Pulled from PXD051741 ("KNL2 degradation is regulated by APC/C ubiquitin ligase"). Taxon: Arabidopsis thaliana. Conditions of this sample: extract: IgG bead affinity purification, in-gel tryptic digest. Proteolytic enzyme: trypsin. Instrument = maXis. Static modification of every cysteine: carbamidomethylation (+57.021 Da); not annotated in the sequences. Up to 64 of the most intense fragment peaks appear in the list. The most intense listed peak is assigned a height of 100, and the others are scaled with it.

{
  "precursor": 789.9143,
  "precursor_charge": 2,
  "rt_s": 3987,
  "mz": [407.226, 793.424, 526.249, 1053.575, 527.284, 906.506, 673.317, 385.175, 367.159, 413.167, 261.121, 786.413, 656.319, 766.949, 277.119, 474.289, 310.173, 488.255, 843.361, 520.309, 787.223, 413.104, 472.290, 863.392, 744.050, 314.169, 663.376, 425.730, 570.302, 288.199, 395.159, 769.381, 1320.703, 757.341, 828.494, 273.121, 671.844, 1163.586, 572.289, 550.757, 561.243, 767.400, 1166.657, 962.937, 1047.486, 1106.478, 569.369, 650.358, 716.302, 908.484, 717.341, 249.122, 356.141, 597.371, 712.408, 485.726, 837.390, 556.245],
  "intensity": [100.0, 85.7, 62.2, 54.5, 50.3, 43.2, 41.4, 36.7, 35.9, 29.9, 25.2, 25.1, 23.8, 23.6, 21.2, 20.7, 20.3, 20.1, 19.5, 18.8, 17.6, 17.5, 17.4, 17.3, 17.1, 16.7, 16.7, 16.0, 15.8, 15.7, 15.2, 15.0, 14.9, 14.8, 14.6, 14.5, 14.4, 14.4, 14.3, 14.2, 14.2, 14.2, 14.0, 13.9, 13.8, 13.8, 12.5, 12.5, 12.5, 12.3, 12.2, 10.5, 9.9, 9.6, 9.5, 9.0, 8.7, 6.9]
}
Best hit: (pyro)-QDSVLFLSWIPYK (prob. 99%)
Modified residues: cyclisation to pyroglutamate on the N-terminus
Formula: C78H111N15O20
Calculated monoisotopic mass: 1577.8130 Da
Mass error: +0.7 ppm
Explained intensity: 47%
Backbone bonds with an ion: 7 of 12
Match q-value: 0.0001
Measured neutral mass: 1577.814 Da
Labelled peaks:
310.173: y2
407.226: y3
520.309: y4
793.424: y6
906.506: y7
1053.575: y8
527.284: y8^2+
1166.657: y9
413.167: b4
526.249: b5
673.317: b6
786.413: b7
395.159: b4-H2O
769.381: b7-NH3
261.121: int(PY)